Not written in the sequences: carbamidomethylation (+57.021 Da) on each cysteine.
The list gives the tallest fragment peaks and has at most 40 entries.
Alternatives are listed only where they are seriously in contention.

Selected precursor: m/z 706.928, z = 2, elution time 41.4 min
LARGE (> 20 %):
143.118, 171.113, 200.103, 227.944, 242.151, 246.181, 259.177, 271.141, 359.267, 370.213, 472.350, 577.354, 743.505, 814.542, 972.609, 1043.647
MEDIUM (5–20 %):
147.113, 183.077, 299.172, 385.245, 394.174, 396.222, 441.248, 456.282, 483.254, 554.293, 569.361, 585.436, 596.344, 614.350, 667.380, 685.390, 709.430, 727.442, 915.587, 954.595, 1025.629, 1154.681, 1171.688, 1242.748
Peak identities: 147.113 y1, 246.181 y2, 359.267 y3, 472.350 y4, 585.436 y5, 743.505 y7, 814.542 y8, 915.587 y9, 972.609 y10, 1043.647 y11, 1242.748 y13, 171.113 b2, 242.151 b3, 370.213 b4, 441.248 b5, 954.595 y10-H2O, 1025.629 y11-H2O, 1154.681 y12-NH3, 577.354 y12-H2O++, 143.118 a2, 200.103 internal-AQ, 271.141 internal-AQA, 299.172 internal-VAQ, 385.245 internal-GTLL
Peptide candidates:
1) AVAQAGTAGTLLIVK: 0.99
PTMs: none | Elemental formula: C63H113N17O19 | Bonds covered: 12 of 14 | Order not fixed by the main ion series: A1-V2, G9-T10

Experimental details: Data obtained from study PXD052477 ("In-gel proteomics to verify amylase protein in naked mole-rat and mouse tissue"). Organisms in this study: Mus musculus and Heterocephalus glaber. The sample: extract: in-gel tryptic digest. Digest: trypsin. Recorded with HCD fragmentation (instrument: Orbitrap Exploris 480).